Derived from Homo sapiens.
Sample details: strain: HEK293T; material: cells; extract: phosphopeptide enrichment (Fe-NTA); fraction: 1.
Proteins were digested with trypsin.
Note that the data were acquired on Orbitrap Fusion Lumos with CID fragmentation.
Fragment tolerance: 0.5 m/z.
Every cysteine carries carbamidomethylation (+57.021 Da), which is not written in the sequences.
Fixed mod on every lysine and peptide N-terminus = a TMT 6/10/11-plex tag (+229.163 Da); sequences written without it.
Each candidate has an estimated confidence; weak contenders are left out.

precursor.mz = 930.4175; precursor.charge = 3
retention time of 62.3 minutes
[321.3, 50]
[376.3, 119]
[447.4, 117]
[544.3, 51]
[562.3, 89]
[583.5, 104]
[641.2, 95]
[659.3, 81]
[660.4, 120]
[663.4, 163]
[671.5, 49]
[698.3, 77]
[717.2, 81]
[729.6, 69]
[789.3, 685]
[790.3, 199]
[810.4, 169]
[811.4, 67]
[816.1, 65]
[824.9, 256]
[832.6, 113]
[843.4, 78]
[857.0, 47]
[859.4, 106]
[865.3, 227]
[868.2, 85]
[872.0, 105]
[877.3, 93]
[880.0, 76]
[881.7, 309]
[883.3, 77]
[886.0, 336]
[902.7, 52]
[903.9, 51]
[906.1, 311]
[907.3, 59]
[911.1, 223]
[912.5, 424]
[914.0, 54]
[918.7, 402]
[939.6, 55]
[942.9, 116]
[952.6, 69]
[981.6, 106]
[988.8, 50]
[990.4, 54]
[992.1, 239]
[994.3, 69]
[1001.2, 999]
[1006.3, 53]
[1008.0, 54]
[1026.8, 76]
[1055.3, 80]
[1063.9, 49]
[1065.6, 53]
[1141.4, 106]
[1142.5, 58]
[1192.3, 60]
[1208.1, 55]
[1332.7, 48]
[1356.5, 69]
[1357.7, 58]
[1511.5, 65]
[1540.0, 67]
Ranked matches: {"EDGEEPPGTSQTS[Phospho]PEEFTDAK": 0.95}
Theoretical neutral mass: 2788.2370 Da; Error: -2.3 ppm; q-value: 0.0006; Protein match: U3 small nucleolar RNA-associated protein 25 homolog (UTP25, Q68CQ4); Measured neutral mass: 2788.231 Da; Order not shown by the fragments: E1-E4, P6-T9, S10-Q11, P14-E15
Fragment ions:
mz,ion
376.3,y1
447.4,y2
544.3,y3-H2O
562.3,y3
583.5,y8++
660.4,b4
663.4,y4
717.2,y10++
729.6,b12++
789.3,b5
790.3,b5 iso1
810.4,y5
811.4,y5 iso1
824.9,y12++
877.3,b15-H3PO4++
939.6,y6
981.6,b16-H2O++
990.4,b16++
992.1,y16-H2O++
1001.2,y16++
1063.9,b17++
1141.4,b9
1142.5,b9 iso1
1332.7,y9
1356.5,b11
1357.7,b11 iso1